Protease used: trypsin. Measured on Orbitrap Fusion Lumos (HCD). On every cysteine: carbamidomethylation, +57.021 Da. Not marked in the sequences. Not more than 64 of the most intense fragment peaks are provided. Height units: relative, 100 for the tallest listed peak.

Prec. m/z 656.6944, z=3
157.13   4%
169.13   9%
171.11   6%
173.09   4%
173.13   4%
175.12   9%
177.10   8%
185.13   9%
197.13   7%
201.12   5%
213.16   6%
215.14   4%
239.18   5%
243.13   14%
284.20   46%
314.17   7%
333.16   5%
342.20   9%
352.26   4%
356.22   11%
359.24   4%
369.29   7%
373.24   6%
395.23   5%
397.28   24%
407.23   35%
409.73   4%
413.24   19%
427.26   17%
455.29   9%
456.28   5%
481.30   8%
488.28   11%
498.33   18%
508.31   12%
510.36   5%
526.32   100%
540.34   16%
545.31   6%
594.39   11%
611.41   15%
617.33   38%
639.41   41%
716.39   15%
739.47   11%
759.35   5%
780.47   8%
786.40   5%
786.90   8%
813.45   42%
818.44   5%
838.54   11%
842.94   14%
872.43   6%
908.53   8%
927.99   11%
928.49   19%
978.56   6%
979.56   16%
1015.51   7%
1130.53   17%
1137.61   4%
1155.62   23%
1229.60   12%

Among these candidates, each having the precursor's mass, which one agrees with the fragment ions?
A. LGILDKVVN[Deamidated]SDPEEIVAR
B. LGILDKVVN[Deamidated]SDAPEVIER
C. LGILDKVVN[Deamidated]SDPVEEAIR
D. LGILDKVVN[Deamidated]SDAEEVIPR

C, i.e. LGILDKVVN[Deamidated]SDPVEEAIR.

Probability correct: 99%
Peak identities: 175.12: y1+ | 359.24: y3+ | 488.28: y4+ | 617.33: y5+ | 716.39: y6+ | 813.45: y7+ | 407.23: y7++ | 1015.51: y9+ | 1130.53: y10+ | 1229.60: y11+ | 786.40: y14++ | 842.94: y15++ | 927.99: y17++ | 171.11: b2+ | 284.20: b3+ | 397.28: b4+ | 739.47: b7+ | 838.54: b8+ | 1155.62: b11+ | 1137.61: b11-H2O+ | 369.29: a4+ | 157.13: internal AI-CO | 169.13: internal PV-CO | 185.13: internal AI | 197.13: internal PV | 314.17: internal VVN[Deamidated] | 342.20: internal ILD | 456.28: internal LDKV | 786.90: y14++ M+1 | 928.49: y17++ M+1